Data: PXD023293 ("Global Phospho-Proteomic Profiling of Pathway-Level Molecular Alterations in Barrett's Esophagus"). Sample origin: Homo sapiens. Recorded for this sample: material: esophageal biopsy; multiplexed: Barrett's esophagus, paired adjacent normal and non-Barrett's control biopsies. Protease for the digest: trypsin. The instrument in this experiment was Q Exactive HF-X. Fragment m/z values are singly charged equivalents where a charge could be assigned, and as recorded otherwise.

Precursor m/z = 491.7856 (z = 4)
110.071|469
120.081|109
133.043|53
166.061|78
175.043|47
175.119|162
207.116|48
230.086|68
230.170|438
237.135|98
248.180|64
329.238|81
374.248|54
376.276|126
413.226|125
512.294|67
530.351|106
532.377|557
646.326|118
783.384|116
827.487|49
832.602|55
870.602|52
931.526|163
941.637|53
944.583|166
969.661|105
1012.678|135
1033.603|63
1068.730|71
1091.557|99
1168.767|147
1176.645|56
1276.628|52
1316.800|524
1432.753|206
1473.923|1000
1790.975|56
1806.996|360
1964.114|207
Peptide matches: {"[TMT6plex]-DNK[TMT6plex]DC[Carbamidomethyl]LIDK[TMT6plex]R": "fairly confident"}
PTMs: a TMT 6/10/11-plex tag on the N-terminus, a TMT 6/10/11-plex tag on K3, carbamidomethylation on C5 and a TMT 6/10/11-plex tag on K9; Chemical formula: C75[13C]12H149N20[15N]3O25S; Cleavages seen: 4 of 9; Measured neutral mass: 1963.113 Da
Explained peaks:
110.071|469 [?]
120.081|109 [?]
133.043|53 [Imm-C(cam)]
166.061|78 [?]
175.043|47 [?]
175.119|162 [y1]
207.116|48 [?]
230.086|68 [?]
230.170|438 [intact tag]
237.135|98 [?]
248.180|64 [?]
329.238|81 [?]
374.248|54 [?]
376.276|126 [?]
413.226|125 [?]
512.294|67 [?]
530.351|106 [?]
532.377|557 [y2]
646.326|118 [?]
783.384|116 [?]
827.487|49 [?]
832.602|55 [?]
870.602|52 [?]
931.526|163 [b4]
941.637|53 [?]
944.583|166 [?]
969.661|105 [?]
1012.678|135 [?]
1033.603|63 [y6]
1068.730|71 [?]
1091.557|99 [b5]
1168.767|147 [?]
1176.645|56 [?]
1276.628|52 [?]
1316.800|524 [?]
1432.753|206 [b8]
1473.923|1000 [?]
1790.975|56 [?]
1806.996|360 [?]
1964.114|207 [p]